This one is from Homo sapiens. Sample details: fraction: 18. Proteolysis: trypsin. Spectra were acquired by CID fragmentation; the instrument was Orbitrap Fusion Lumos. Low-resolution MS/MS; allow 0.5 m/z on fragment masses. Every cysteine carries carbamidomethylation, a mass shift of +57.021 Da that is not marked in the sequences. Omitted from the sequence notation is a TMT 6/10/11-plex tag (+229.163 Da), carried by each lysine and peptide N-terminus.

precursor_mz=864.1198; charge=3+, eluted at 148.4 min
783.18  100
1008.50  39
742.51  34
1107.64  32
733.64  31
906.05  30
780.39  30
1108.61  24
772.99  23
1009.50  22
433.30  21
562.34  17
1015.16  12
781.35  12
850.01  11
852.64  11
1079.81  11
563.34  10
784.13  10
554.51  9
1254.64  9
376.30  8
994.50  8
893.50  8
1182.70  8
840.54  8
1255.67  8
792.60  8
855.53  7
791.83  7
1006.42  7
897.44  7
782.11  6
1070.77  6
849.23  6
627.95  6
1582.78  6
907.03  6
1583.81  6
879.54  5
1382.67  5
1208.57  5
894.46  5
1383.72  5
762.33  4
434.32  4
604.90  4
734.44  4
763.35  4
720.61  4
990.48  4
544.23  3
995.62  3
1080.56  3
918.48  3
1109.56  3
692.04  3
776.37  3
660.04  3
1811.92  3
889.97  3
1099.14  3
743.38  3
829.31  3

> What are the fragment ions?
376.30,y1
433.30,y2
434.32,y2 iso1
554.51,y7++ or b8++
562.34,y3
604.90,y8++
627.95,b9++
660.04,y9-H2O++
692.04,b10++
733.64,b11-H2O++ or y10-H2O++
742.51,y10++ or b11++
762.33,y4-H2O
780.39,y4
781.35,y4 iso1
783.18,b12-H2O++
791.83,b12++
840.54,b13-H2O++
879.54,b6
893.50,y5
894.46,y5 iso1
906.05,b14++
990.48,y6-H2O
994.50,b7
995.62,b7 iso1
1008.50,y6
1009.50,y6 iso1
1015.16,b15++
1079.81,b16++
1099.14,b17-H2O++
1107.64,y7 or b8
1208.57,y8
1254.64,b9
1255.67,b9 iso1
1382.67,b10
1383.72,b10 iso1
1582.78,b12
1583.81,b12 iso1

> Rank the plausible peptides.
YGINTTDIFQTVDLW[Dioxidation]EGK
Confidence: fairly confident
Also possible: nothing close

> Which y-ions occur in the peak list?
y1, y2, y3, y4, y5, y6 and y8.